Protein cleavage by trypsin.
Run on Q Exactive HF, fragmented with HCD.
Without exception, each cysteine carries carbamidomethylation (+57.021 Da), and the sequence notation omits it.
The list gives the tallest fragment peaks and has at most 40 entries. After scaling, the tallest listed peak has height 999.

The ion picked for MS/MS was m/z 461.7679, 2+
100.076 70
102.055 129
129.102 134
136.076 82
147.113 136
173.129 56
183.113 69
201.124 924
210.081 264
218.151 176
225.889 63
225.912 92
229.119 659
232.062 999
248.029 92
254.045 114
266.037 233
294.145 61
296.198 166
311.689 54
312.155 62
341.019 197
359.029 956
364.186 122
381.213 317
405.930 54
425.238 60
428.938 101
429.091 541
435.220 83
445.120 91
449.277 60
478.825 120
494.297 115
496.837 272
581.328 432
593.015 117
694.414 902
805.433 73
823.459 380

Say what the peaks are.
| m/z | ion |
|---|---|
| 147.113 | y1 +K |
| 218.151 | y2 +A |
| 381.213 | y3 +Y |
| 494.297 | y4 +I |
| 581.328 | y5 +S |
| 694.414 | y6 +I |
| 823.459 | y7 +E |
| 229.119 | b2 +VE |
| 129.102 | y1-H2O |
| 364.186 | y3-NH3 |
| 201.124 | a2 |
| 102.055 | E immonium |
| 136.076 | Y immonium |

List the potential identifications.
VEISIYAK
How sure: secure

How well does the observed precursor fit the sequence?
That is an error of +4.5 ppm, since the calculated m/z is 461.7658.

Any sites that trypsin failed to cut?
Count: 0.

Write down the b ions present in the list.
b2.